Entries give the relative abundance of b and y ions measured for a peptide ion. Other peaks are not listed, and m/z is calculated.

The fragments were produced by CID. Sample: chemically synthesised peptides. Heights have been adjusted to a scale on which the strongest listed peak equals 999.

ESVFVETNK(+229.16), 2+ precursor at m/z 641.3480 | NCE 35
316.15 70 b3
360.71 20 y4^2
376.28 470 y1
410.24 50 y5^2
463.22 130 b4
483.78 130 y6^2
490.32 390 y2
533.31 180 y7^2
562.29 250 b5
576.83 130 y8^2
591.37 619 y3
691.33 130 b6
720.41 999 y4
792.38 90 b7
819.48 330 y5
906.42 90 b8
966.55 180 y6
1065.61 10 y7

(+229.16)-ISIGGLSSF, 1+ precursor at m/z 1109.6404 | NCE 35
343.25 170 b1
430.29 350 b2
543.37 360 b3
567.28 20 y6
600.39 320 b4
657.41 759 b5
680.36 20 y7
767.39 80 y8
770.50 999 b6
857.53 859 b7
944.56 470 b8

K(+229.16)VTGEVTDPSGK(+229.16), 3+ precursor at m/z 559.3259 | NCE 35
309.19 420 y4^2
366.71 40 y5^2
372.73 10 b5^2
376.28 60 y1
417.23 70 y6^2
422.26 120 b6^2
433.30 110 y2
457.33 40 b2
466.77 40 y7^2
472.78 180 b7^2
520.33 100 y3
530.30 999 b8^2
531.29 120 y8^2
578.82 20 b9^2
610.32 10 y10^2
615.40 20 b4
617.38 500 y4
622.34 110 b10^2
650.85 30 b11^2
659.86 10 y11^2
732.41 110 y5
744.45 40 b5
833.46 80 y6
843.51 50 b6
944.56 20 b7
1059.59 170 b8